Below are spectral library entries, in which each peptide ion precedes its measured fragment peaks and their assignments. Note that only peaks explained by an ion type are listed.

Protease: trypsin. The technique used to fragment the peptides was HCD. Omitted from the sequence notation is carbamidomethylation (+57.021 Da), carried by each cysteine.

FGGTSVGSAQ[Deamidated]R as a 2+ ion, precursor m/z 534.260
BEGIN PEAKS
mz=120.0812 int=100 = F immonium,
mz=175.1194 int=57 = y1,
mz=177.1019 int=10 = a2,
mz=205.0978 int=19 = b2,
mz=287.1353 int=11 = y2-NH3,
mz=304.1629 int=21 = y2,
mz=519.2520 int=52 = y5,
mz=618.3220 int=23 = y6,
mz=705.3511 int=32 = y7,
mz=863.4175 int=15 = y9,
mz=920.4410 int=22 = y10
END PEAKS
Confidence in the match: firm, 99%